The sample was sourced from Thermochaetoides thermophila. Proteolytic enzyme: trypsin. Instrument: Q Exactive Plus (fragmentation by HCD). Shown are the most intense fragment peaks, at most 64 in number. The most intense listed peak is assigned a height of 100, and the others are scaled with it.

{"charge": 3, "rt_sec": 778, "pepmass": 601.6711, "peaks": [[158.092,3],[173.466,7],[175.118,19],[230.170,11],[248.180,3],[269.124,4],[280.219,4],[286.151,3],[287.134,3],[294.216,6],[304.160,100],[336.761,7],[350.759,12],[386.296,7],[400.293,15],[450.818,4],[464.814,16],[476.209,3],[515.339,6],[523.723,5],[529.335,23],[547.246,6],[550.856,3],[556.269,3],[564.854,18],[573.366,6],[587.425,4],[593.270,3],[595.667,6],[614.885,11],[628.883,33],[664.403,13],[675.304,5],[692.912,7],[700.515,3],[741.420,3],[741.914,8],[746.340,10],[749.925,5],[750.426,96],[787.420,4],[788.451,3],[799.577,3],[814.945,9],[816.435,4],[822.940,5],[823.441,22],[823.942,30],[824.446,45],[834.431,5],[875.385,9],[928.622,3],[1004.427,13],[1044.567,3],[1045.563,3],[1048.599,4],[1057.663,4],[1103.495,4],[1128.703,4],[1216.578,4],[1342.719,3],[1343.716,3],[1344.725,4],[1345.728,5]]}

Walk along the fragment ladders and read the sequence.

Neutral precursor mass: 1801.991 Da, from m/z 601.6711 at charge 3+.

y fragments, read from the C-terminus, starting with one water and one proton (19.018):
y1 175.118: +156.100 = R
y2 304.160: +129.042 = E
y4 476.209: +172.049 = possibly D + G (order not shown)
y5 547.246: +71.037 = A
y6 675.304: +128.058 = Q
y7 746.340: +71.036 = A
y8 875.385: +129.045 = E
y9 1004.427: +129.042 = E
y10 1103.495: +99.068 = V
y11 1216.578: +113.083 = L/I
From the final y ion to the whole peptide (MH+): 586.42 = K(+229.16) with the terminal +229.16

b series read N-terminus first; origin at a proton (1.007):
b1 587.425: +586.418 = K(+229.16) with the terminal +229.16
b2 700.515: +113.090 = L/I
b3 799.577: +99.062 = V
b4 928.622: +129.045 = E
b5 1057.663: +129.041 = E
b6 1128.703: +71.040 = A

That gives (+229.16)-K(+229.16)LVEEAQA[172.049 Da]ER; these steps do not settle the rest. Any L could be I.

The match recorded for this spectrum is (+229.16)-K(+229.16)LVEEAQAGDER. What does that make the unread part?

172.049 Da is GD, whose residues add up to 172.048.
The peptide's calculated mass is 1801.994 Da.

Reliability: very high
Peak identities: 158.092 y1-NH3+, 175.118 y1+, 230.170 cleaved tag, 286.151 y2-H2O+, 287.134 y2-NH3+, 294.216 b1++, 304.160 y2+, 350.759 b2++, 400.293 b3++, 464.814 b4++, 476.209 y4+, 529.335 b5++, 547.246 y5+, 564.854 b6++, 587.425 b1+, 595.667 precursor-H2O+++, 628.883 b7++, 664.403 b8++, 675.304 y6+, 692.912 b9++, 700.515 b2+, 741.420 b10-H2O++, 741.914 b10-NH3++, 746.340 y7+, 750.426 b10++, 799.577 b3+, 814.945 b11++, 875.385 y8+, 928.622 b4+, 1004.427 y9+, 1057.663 b5+, 1103.495 y10+, 1128.703 b6+, 1216.578 y11+